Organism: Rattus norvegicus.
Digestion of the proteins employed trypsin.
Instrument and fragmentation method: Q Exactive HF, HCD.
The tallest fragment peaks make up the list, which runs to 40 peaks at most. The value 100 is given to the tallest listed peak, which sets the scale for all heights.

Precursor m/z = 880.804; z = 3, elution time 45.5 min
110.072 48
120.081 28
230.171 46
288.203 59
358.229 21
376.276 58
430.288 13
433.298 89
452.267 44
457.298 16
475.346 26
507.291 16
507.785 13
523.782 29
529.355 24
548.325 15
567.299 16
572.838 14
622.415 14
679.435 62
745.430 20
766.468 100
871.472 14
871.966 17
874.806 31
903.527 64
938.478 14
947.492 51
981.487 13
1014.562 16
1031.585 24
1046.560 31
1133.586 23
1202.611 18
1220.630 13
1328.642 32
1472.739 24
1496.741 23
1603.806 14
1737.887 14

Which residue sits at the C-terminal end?
Lysine (K)

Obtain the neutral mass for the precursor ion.
From (m/z − 1.00728) × 3 we get 2639.390 Da.

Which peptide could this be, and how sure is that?
[TMT6plex]-SIVSESDVSSFEIQHSGFVK[TMT6plex]
Certainty: near certain, 99%

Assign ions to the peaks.
110.072,imm H
120.081,imm F
230.171,intact tag
376.276,y1
430.288,b2
452.267,y6++
475.346,y2
507.291,y7-H2O++
507.785,y7-NH3++
529.355,b3
572.838,y8++
622.415,y3
679.435,y4
745.430,b5
766.468,y5
874.806,p-H2O+++
903.527,y6
947.492,b7
981.487,b16++
1014.562,y7-NH3
1031.585,y7
1046.560,b8
1133.586,b9
1202.611,b10-H2O
1220.630,b10
1496.741,b12
1737.887,b14

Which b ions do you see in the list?
b2, b3, b5, b7, b8, b9, b10, b12, b14 and b16.

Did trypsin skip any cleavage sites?
Missed cleavages: none.

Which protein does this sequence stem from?
E3 ubiquitin-protein ligase TRIP12 (Trip12, F1LP64), residues 1179 to 1198.

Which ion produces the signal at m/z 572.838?
m/z 572.838 is labelled y8++, which refers to the last 8 residues (IQHSGFVK), charge 2+.